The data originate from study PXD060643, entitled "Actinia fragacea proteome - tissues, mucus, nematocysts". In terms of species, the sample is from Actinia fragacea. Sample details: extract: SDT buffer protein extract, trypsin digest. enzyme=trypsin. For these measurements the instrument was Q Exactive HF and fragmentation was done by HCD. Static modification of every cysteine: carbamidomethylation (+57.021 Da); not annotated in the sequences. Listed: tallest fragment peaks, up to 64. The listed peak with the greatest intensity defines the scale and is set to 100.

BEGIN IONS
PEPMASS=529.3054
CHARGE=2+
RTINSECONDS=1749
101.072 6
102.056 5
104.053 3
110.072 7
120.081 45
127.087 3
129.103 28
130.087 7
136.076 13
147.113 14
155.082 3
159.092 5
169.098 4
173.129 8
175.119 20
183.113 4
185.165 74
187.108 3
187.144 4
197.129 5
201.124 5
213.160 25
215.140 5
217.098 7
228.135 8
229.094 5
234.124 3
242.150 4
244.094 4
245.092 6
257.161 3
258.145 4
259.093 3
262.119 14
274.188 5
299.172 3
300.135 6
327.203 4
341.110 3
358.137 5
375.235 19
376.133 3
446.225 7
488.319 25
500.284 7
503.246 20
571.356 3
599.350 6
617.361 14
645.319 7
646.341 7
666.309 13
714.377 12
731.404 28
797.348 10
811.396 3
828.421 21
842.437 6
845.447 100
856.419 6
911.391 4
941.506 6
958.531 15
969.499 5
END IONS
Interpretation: VLNNELTVR (prob. 99%)
Modified residues: none
Calculated monoisotopic mass: 1056.5928 Da
Error: +3.3 ppm
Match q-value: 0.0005
From protein: Heat shock protein beta-6-like (LOC116303826, A0A6P8IQR8)
Neutral mass: 1056.596 Da
Order not fixed by the main ion series: none
Ion assignments: 102.056 = imm. E, 173.129 = TV-CO internal, 175.119 = y_1, 183.113 = TV-H2O internal, 185.165 = a_2, 187.144 = LT-CO internal, 197.129 = LT-H2O internal, 201.124 = TV internal, 213.160 = b_2, 215.140 = LT internal, 228.135 = LN internal, 229.094 = NN internal, 244.094 = NE internal, 257.161 = y_2-NH3, 274.188 = y_2, 327.203 = b_3, 358.137 = NNE internal, 375.235 = y_3, 488.319 = y_4, 599.350 = y_5-H2O, 617.361 = y_5, 714.377 = y_6-NH3, 731.404 = y_6, 828.421 = y_7-NH3, 845.447 = y_7, 941.506 = y_8-NH3, 958.531 = y_8